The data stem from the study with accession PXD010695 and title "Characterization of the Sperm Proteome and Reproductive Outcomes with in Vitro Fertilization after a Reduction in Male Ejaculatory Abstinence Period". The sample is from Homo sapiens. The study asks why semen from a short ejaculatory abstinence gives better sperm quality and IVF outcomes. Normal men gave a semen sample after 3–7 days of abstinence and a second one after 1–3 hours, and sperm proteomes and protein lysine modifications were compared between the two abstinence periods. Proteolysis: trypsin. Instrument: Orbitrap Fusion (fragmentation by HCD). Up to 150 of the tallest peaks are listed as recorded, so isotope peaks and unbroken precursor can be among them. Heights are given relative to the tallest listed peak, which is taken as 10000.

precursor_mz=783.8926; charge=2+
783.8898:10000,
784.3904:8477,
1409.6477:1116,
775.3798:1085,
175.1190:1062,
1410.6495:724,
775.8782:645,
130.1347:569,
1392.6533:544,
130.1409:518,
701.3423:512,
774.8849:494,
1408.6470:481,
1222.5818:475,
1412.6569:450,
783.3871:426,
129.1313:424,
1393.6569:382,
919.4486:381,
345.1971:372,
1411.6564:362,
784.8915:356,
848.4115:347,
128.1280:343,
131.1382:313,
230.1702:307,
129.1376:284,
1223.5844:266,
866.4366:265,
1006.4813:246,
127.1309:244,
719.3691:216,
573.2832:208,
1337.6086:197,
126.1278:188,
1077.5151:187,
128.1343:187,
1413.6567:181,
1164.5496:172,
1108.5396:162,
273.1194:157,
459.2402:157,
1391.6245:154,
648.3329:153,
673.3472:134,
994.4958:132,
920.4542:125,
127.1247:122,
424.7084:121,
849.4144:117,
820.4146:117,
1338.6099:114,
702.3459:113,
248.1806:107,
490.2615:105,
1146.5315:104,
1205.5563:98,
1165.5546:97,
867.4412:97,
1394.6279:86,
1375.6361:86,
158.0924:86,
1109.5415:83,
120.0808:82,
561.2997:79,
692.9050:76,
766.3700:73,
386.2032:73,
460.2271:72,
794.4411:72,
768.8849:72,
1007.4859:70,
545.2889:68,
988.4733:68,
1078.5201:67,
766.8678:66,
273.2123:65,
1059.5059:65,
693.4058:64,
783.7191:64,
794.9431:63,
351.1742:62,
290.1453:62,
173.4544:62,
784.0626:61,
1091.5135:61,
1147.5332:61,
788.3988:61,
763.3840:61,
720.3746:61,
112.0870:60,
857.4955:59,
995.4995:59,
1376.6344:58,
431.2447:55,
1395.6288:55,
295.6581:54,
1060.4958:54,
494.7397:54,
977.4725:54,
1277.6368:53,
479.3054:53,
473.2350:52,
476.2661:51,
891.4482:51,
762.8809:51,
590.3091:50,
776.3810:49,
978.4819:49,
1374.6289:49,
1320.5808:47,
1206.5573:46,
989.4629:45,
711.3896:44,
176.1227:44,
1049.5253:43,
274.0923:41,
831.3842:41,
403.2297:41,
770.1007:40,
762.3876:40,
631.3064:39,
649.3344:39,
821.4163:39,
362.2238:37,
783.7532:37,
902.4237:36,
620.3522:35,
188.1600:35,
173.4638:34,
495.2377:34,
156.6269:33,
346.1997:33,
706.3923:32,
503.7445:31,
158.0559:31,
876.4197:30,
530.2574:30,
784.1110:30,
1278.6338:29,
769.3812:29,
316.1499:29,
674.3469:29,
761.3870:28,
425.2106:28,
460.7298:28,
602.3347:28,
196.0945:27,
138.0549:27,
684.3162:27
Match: (+229.16)-DNNQFASASLDR (confident, 99%)
Theoretical neutral mass: 1565.7637 Da
Precursor mass error: +4.4 ppm
Share of listed intensity explained: 83%
Bonds covered: 11 of 11
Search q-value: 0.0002
Organism: Homo sapiens
Observed mass: 1565.771 Da
Annotation: 112.0870 -> imm R-NH3, 120.0808 -> imm F, 126.1278 -> reporter, 127.1247 -> reporter, 127.1309 -> reporter, 128.1280 -> reporter, 128.1343 -> reporter, 129.1313 -> reporter, 129.1376 -> reporter, 130.1347 -> reporter, 130.1409 -> reporter, 131.1382 -> reporter, 158.0924 -> y1-NH3+, 175.1190 -> y1+, 176.1227 -> y1+ iso1, 230.1702 -> cleaved tag, 273.1194 -> y2-NH3+, 290.1453 -> y2+, 316.1499 -> int(SLD), 345.1971 -> b1+, 346.1997 -> b1+ iso1, 386.2032 -> y3-NH3+, 403.2297 -> y3+, 431.2447 -> a2+, 459.2402 -> b2+, 473.2350 -> y4-NH3+, 490.2615 -> y4+, 545.2889 -> a3+, 561.2997 -> y5+, 573.2832 -> b3+, 631.3064 -> y6-NH3+, 648.3329 -> y6+, 649.3344 -> y6+ iso1, 673.3472 -> a4+, 674.3469 -> a4+ iso1, 684.3162 -> b4-NH3+, 701.3423 -> b4+, 702.3459 -> b4+ iso1, 719.3691 -> y7+, 720.3746 -> y7+ iso1, 774.8849 -> precursor-H2O++, 775.3798 -> precursor-NH3++, 775.8782 -> precursor-NH3++ iso1, 776.3810 -> precursor-NH3++ iso2, 783.8898 -> precursor++, 784.3904 -> precursor++ iso1, 784.8915 -> precursor++ iso2, 820.4146 -> a5+, 821.4163 -> a5+ iso1, 831.3842 -> b5-NH3+, 848.4115 -> b5+, 849.4144 -> b5+ iso1, 866.4366 -> y8+, 867.4412 -> y8+ iso1, 891.4482 -> a6+, 902.4237 -> b6-NH3+, 919.4486 -> b6+, 920.4542 -> b6+ iso1, 977.4725 -> y9-NH3+, 978.4819 -> a7+, 988.4733 -> b7-H2O+, 994.4958 -> y9+, 995.4995 -> y9+ iso1, 1006.4813 -> b7+, 1007.4859 -> b7+ iso1, 1049.5253 -> a8+, 1059.5059 -> b8-H2O+, 1060.4958 -> b8-NH3+, 1077.5151 -> b8+, 1078.5201 -> b8+ iso1, 1091.5135 -> y10-NH3+, 1108.5396 -> y10+, 1109.5415 -> y10+ iso1, 1146.5315 -> b9-H2O+, 1147.5332 -> b9-H2O+ iso1, 1164.5496 -> b9+, 1165.5546 -> b9+ iso1, 1205.5563 -> y11-NH3+, 1206.5573 -> y11-NH3+ iso1, 1222.5818 -> y11+, 1223.5844 -> y11+ iso1, 1277.6368 -> b10+, 1278.6338 -> b10+ iso1, 1375.6361 -> b11-NH3+, 1376.6344 -> b11-NH3+ iso1, 1392.6533 -> b11+, 1393.6569 -> b11+ iso1